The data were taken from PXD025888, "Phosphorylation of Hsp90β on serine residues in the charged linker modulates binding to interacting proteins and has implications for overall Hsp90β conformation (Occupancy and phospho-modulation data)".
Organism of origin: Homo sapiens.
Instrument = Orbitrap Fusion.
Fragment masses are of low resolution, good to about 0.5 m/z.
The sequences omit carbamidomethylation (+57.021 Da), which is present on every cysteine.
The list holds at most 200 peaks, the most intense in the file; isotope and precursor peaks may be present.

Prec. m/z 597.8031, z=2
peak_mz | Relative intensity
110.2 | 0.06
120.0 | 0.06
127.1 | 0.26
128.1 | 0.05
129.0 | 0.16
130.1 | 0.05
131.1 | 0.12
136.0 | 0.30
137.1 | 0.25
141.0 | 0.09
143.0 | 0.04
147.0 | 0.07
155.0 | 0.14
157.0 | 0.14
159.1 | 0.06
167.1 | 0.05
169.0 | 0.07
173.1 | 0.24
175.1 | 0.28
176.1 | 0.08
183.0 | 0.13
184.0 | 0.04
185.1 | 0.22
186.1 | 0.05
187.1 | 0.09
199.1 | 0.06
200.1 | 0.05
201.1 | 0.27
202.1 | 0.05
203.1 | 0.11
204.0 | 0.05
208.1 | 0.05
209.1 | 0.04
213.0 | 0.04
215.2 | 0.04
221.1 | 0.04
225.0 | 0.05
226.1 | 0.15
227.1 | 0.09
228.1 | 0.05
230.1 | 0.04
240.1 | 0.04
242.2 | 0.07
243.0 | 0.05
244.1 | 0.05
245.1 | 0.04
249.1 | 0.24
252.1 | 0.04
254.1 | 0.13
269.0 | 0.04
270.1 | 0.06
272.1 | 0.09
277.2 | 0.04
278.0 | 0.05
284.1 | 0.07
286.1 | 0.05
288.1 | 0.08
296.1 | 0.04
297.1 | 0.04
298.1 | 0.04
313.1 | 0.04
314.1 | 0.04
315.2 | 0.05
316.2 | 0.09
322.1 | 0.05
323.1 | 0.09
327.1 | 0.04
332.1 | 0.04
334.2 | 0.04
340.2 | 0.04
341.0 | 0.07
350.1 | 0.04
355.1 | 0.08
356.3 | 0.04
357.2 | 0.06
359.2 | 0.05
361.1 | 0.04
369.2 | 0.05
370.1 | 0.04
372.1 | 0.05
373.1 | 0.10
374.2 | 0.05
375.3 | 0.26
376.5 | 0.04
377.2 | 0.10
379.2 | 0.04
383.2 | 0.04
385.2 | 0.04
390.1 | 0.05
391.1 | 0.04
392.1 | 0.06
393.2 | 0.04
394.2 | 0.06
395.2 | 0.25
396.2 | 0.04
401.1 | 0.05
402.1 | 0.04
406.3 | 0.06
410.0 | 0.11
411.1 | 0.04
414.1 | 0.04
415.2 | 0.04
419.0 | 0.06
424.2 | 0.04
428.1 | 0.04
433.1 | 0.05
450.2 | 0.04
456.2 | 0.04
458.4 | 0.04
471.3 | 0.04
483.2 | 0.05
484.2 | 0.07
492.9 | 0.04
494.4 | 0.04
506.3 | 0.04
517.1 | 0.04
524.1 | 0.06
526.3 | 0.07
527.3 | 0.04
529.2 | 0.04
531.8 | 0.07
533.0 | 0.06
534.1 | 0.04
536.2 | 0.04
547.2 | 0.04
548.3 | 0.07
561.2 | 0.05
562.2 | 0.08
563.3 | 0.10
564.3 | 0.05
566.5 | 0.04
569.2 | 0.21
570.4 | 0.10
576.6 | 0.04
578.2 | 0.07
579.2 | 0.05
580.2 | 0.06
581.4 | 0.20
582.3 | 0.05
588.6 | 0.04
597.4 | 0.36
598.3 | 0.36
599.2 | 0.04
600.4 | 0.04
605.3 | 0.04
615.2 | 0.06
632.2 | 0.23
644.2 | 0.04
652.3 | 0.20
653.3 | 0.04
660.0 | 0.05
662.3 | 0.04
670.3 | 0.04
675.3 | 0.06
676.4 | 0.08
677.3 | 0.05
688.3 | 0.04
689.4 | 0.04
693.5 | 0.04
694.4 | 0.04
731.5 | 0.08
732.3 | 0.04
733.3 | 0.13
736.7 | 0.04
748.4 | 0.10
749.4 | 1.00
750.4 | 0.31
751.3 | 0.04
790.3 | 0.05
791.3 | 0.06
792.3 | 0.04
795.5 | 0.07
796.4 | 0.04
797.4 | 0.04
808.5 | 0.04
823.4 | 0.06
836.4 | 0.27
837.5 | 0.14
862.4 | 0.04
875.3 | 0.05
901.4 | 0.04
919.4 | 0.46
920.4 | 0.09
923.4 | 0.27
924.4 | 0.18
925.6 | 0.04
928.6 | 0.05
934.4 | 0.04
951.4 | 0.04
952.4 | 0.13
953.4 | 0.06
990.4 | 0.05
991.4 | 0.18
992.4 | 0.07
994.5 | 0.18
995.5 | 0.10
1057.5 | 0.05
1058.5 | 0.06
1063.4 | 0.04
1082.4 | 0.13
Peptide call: EAASSPAGEPLR[Label:13C(6)15N(4)] [secure, 99%]
Formula: C43[13C]6H81N11[15N]4O19
Calculated monoisotopic mass: 1193.5916 Da
Mass error: +0.1 ppm
Matched intensity: 28%
Protein: NAD-dependent protein deacetylase sirtuin-1 (SIRT1, Q96EB6)
Protein positions: 23-34
Taxon: Homo sapiens
Measured neutral mass: 1193.592 Da
Order taken from the database: E1-A2, G8-E9, P10-L11
Assigned peaks:
y1	185.1
y3	395.2
y5	581.4
y6	652.3
y7	749.4
y7^2	375.3
y8	836.4
y9	923.4
y10	994.5
b2	201.1
b3	272.1
b4	359.2
y3-H2O	377.2
y5-H2O	563.3
b2-H2O	183.0
b3-H2O	254.1
a2	173.1
a3	244.1
y3+i	396.2
y5+i	582.3
y7+i	750.4
y8+i	837.5
y9+i	924.4
y10+i	995.5